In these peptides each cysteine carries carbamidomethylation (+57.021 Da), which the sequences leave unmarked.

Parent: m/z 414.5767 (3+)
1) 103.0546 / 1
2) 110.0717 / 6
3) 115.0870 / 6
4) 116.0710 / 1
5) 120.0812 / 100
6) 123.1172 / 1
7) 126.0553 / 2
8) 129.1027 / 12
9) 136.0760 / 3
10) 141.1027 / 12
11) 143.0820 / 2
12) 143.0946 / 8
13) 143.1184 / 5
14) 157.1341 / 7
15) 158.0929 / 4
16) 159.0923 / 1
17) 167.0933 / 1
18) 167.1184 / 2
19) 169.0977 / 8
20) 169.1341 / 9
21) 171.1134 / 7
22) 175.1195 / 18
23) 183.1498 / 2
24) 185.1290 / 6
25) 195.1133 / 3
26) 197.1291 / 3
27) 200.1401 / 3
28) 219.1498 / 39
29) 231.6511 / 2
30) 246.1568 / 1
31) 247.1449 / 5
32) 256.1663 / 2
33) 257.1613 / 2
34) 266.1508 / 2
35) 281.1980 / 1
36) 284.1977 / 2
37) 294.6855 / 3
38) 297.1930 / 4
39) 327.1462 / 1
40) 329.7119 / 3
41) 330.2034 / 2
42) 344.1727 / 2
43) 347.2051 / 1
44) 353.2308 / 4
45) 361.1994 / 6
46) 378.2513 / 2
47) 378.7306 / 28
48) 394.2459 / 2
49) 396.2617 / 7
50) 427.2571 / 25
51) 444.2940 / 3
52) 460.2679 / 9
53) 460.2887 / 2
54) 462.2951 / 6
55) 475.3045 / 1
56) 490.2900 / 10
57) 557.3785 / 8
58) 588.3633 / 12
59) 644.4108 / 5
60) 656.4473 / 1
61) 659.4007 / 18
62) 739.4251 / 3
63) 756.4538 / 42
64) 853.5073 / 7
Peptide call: FVAAPPAKVWR (99%)
Calculated monoisotopic mass: 1240.7081 Da; Precursor mass error: +0.2 ppm; Bond coverage: 8 of 10; Neutral mass: 1240.708 Da
Ions assigned: 175.1195 y1; 361.1994 y2; 460.2679 y3; 588.3633 y4; 294.6855 y4++; 659.4007 y5; 330.2034 y5++; 756.4538 y6; 378.7306 y6++; 853.5073 y7; 427.2571 y7++; 247.1449 b2; 158.0929 y1-NH3; 344.1727 y2-NH3; 739.4251 y6-NH3; 219.1498 a2; 115.0870 int(AA-CO); 141.1027 int(AP-CO); 143.0820 int(AA); 143.1184 int(VA-CO); 167.1184 int(PP-CO); 169.0977 int(AP); 171.1134 int(VA); 195.1133 int(PP); 200.1401 int(AK); 266.1508 int(APP); 297.1930 int(PAK); 394.2459 int(PPAK); 396.2617 int(PAKV); 120.0812 imm F; 159.0923 imm W

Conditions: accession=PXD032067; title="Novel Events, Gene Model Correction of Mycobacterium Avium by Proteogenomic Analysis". Sample organism: Mycobacterium avium 104. Conditions of this sample: strain: 104 (cyan fluorescent protein plasmid); material: cells (cell pellet lysate); medium: 7H9 with albumin dextrose catalase, glycerol, Tween80, kanamycin; time: mid-log phase. Proteins were subjected to digestion with trypsin. Instrument | Orbitrap Fusion.